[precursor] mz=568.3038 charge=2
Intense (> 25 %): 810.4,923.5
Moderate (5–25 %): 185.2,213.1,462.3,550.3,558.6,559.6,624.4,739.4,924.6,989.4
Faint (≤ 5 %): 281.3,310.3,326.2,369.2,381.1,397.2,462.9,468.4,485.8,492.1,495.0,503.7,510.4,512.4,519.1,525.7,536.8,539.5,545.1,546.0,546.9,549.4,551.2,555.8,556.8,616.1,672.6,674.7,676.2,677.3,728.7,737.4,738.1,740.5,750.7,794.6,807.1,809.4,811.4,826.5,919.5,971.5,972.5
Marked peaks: y(2) +YK = 310.3, y(5) +NEA = 624.4, y(6) +D = 739.4, y(7) +A = 810.4, y(8) +L = 923.5, y(8)++ = 462.3, y(9)++ +I = 519.1, b(2) +VI = 213.1, b(3) +L = 326.2, b(5) +AD = 512.4, b(8) +NEA = 826.5, b(9) +Y = 989.4, b(7)-H2O = 737.4, a(2) = 185.2, y(6) 13C = 740.5, y(7) 13C = 811.4, y(8) 13C = 924.6
Proposed peptide: VILADNEAYK (99%)
Modifications: none | Precursor error: +0.8 ppm | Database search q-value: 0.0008 | Protein match: Electron transfer flavoprotein subunit alpha (A0A8W8HS69) | Position in protein: 77-86 | Taxon: Magallana gigas | Residues the ladder does not order: N6-A8

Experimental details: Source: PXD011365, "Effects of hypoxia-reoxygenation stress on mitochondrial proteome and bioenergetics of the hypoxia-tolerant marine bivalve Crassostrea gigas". Species of origin: Magallana gigas. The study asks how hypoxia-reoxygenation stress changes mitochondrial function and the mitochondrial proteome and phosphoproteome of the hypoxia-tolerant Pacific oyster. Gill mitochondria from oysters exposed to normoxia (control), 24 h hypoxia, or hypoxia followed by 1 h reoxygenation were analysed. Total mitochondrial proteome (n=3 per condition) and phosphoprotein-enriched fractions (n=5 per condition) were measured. Sample conditions: material: gill mitochondria. Protein cleavage by trypsin. The method of fragmentation was CID. Fragments were measured at unit resolution, so match them within 0.5 m/z.